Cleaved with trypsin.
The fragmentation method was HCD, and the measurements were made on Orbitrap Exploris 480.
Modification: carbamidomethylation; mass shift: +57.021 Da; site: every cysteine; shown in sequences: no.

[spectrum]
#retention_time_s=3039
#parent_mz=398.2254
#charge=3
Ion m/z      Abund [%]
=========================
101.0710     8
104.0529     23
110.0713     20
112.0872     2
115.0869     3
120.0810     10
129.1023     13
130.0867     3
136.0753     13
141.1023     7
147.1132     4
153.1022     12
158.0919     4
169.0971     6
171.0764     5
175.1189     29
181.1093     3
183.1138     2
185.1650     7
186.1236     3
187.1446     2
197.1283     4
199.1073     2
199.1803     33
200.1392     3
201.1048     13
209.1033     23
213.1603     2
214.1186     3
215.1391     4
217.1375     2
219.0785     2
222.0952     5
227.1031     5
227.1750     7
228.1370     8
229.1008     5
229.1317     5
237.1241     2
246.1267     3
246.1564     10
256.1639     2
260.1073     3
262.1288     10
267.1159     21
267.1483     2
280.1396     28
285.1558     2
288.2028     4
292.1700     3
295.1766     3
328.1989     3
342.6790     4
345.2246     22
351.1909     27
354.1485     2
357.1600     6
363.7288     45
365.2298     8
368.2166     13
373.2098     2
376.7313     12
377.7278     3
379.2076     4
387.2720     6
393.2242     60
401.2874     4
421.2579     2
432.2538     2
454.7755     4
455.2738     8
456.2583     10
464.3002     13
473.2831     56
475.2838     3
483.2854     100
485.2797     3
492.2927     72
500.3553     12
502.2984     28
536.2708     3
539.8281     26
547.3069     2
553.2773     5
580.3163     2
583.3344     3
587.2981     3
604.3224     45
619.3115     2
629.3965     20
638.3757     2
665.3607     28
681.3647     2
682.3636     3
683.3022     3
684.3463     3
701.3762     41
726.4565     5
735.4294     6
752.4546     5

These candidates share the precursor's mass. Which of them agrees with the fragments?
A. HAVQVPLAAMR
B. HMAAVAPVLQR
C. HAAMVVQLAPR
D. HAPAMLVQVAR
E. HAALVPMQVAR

The peptide is HAALVPMQVAR (E).

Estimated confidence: 0.99
Annotated peaks: 101.0710 -> imm. Q, 104.0529 -> imm. M, 110.0713 -> imm. H, 112.0872 -> imm. R-NH3, 158.0919 -> y1-NH3, 175.1189 -> y1, 181.1093 -> a2, 185.1650 -> int. LV-CO, 197.1283 -> int. VP, 201.1048 -> int. PM-CO, 209.1033 -> b2, 213.1603 -> int. LV, 229.1008 -> int. PM, 229.1317 -> y2-NH3, 246.1564 -> y2, 256.1639 -> int. AAL, 260.1073 -> int. MQ, 262.1288 -> b3-H2O, 280.1396 -> b3, 295.1766 -> b6²⁺, 328.1989 -> y3-NH3, 342.6790 -> y6-NH3²⁺, 345.2246 -> y3, 351.1909 -> y6²⁺, 357.1600 -> int. PMQ, 365.2298 -> a4, 393.2242 -> b4, 455.2738 -> y4-H2O, 456.2583 -> y4-NH3, 464.3002 -> a5, 473.2831 -> y4, 492.2927 -> b5, 587.2981 -> y5-NH3, 604.3224 -> y5, 684.3463 -> y6-NH3, 701.3762 -> y6